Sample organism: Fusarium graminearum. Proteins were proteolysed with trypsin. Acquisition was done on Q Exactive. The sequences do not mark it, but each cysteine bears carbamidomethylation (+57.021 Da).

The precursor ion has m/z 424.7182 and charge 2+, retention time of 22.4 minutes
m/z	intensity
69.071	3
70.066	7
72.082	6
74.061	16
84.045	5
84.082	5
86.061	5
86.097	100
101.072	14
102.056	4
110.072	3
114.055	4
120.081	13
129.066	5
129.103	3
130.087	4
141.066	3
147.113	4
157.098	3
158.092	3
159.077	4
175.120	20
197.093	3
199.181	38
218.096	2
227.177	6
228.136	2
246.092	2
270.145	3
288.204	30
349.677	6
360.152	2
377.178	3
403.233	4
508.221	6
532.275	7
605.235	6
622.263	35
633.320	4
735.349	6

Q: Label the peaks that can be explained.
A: 175.120 (y1), 377.178 (y3), 508.221 (y4), 622.263 (y5), 735.349 (y6), 227.177 (b2), 158.092 (y1-NH3), 360.152 (y3-NH3), 605.235 (y5-NH3), 199.181 (a2), 218.096 (internal NM-CO), 228.136 (internal IN), 246.092 (internal NM), 86.097 (imm(L/I))

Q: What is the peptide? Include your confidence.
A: IINMSDR - very high

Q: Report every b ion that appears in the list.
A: b2.

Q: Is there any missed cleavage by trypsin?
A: None present.

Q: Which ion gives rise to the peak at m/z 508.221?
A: The peak at m/z 508.221 belongs to y4, i.e. the last 4 residues (MSDR), charge 1+.